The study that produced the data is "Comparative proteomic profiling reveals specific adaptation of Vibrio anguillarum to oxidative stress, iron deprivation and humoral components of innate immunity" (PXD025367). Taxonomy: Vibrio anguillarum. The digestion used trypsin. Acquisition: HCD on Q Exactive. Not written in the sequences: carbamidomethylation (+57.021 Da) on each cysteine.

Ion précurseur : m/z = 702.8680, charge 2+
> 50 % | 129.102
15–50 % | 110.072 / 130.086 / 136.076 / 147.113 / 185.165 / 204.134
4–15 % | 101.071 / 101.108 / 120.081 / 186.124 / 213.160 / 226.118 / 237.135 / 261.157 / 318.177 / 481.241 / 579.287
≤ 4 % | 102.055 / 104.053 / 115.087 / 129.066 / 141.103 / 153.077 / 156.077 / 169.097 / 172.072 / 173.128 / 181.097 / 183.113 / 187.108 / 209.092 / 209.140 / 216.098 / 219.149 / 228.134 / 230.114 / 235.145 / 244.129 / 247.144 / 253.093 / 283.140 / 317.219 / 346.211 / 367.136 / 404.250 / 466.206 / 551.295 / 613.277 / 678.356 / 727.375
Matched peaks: y1 +K (147.11) | y2 +N (261.16) | y3 +G (318.18) | y4 +Y (481.24) | y6 +FV (727.38) | b2 +VI (213.16) | b5 +NDH (579.29) | b6 +V (678.36) | y1-18 (129.10) | y1-17 (130.09) | y2-17 (244.13) | a2 (185.17) | a5 (551.30) | int. GN (172.07) | int. HV-28 (209.14) | int. VF-28 (219.15) | int. IN (228.13) | int. HV (237.14) | int. VF (247.14) | int. DH (253.09) | int. VFV (346.21) | int. NDH (367.14) | int. NDHV (466.21) | immonium K (101.11) | immonium H (110.07) | immonium F (120.08) | immonium Y (136.08)
Match: VINDHVFVYGNK - 99%
PTMs: none; Formula: C65H97N17O18; Precursor mass error: +1.2 ppm; Backbone bonds with an ion: 7 of 11; Observed mass: 1403.721 Da; Order not shown by the fragments: V1-I2, N3-H5, F7-V8